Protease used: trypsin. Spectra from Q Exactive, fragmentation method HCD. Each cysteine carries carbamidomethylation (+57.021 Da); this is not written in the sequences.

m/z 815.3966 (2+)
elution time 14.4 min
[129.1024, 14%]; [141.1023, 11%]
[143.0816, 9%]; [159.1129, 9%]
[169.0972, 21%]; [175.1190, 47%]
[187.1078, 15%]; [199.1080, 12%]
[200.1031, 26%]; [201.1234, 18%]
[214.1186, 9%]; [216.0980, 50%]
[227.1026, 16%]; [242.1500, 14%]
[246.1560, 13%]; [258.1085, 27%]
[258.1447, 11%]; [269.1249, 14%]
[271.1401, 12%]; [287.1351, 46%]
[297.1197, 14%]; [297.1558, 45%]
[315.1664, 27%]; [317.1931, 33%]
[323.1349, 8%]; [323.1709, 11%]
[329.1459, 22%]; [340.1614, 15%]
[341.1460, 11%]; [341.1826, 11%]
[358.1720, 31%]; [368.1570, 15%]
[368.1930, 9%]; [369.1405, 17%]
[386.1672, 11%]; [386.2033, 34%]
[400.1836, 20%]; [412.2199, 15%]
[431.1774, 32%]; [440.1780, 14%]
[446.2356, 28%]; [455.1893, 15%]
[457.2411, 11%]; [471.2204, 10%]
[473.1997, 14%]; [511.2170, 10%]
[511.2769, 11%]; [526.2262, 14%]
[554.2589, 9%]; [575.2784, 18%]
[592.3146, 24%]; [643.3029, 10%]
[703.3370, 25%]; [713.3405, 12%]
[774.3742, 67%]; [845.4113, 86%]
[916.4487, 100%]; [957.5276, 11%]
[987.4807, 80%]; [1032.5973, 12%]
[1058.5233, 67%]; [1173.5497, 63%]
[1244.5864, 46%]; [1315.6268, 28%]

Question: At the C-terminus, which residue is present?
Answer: Arginine, symbol R.

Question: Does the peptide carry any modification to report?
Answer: No reportable modification.

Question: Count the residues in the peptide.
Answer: Number of residues: 17.

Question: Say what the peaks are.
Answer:
143.0816  internal AA
159.1129  a(2)
169.0972  b(2)-H2O
175.1190  y(1)
187.1078  b(2)
200.1031  internal QA
214.1186  internal AAA
216.0980  internal SQ
246.1560  y(2)
258.1085  internal QE
269.1249  internal SQA-H2O
271.1401  internal QAA
287.1351  internal SQA
297.1558  b(3)-H2O
315.1664  b(3)
317.1931  y(3)
329.1459  internal AQE
358.1720  internal SQAA
368.1930  b(4)-H2O
386.1672  internal QAAD
386.2033  b(4)
400.1836  internal AAQE
446.2356  y(4)
457.2411  b(5)
554.2589  b(6)-H2O
575.2784  y(5)
643.3029  b(7)
703.3370  y(6)
713.3405  y(15)-H2O 2+
774.3742  y(7)
845.4113  y(8)
916.4487  y(9)
987.4807  y(10)
1058.5233  y(11)
1173.5497  y(12)
1244.5864  y(13)
1315.6268  y(14)

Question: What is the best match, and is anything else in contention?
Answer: VSQAADAAAAAQEEAAR
Probability: 0.99

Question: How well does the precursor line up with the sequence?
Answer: The m/z calculates to 815.3950, so the error is +2.0 ppm.

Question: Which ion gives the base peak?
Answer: m/z 916.4487 is labelled y(9), which refers to the last 9 residues (AAAQEEAAR), charge 1+.